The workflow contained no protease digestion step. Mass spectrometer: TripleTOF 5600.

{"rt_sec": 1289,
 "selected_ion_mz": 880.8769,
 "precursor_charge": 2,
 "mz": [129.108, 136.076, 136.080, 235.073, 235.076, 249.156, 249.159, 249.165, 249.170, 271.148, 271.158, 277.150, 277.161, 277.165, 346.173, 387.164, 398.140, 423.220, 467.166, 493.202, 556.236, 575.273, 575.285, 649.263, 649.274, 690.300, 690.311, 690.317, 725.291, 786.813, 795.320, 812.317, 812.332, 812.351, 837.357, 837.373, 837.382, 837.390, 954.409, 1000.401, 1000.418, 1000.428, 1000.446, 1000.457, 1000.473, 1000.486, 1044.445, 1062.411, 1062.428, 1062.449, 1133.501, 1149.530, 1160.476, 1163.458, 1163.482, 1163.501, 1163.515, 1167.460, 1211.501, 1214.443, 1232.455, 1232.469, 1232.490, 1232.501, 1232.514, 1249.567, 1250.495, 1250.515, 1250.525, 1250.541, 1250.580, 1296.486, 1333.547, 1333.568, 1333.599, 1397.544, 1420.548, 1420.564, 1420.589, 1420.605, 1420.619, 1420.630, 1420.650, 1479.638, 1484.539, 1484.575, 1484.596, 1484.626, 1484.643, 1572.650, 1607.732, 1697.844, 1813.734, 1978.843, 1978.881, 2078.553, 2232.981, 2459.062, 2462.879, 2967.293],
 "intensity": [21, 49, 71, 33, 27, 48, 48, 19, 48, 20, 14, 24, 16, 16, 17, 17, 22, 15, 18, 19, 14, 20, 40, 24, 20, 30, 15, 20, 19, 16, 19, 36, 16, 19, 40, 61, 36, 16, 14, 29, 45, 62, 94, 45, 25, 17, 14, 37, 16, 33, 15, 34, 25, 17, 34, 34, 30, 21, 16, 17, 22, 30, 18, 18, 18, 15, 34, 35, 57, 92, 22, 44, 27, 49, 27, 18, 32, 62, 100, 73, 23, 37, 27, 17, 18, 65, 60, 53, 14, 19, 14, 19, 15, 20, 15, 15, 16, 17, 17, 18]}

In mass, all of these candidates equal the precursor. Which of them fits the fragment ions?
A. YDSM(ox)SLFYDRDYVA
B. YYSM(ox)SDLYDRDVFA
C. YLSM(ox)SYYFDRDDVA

It is C, YLSM(ox)SYYFDRDDVA. Counting the matched b and y ions gives 2 for A, 0 for B and 11 for C.

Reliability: 99%
Peak identities: 575.273 y5, 690.300 y6, 837.373 y7, 1000.446 y8, 1163.501 y9, 1250.525 y10, 1397.544 y11, 1484.596 y12, 277.150 b2, 1572.650 b12, 786.813 b12^2, 1232.514 y10-H2O, 1333.568 y11-CH4SO, 1420.589 y12-CH4SO, 346.173 b3-H2O, 493.202 b4-H2O, 249.159 a2, 136.076 Imm-Y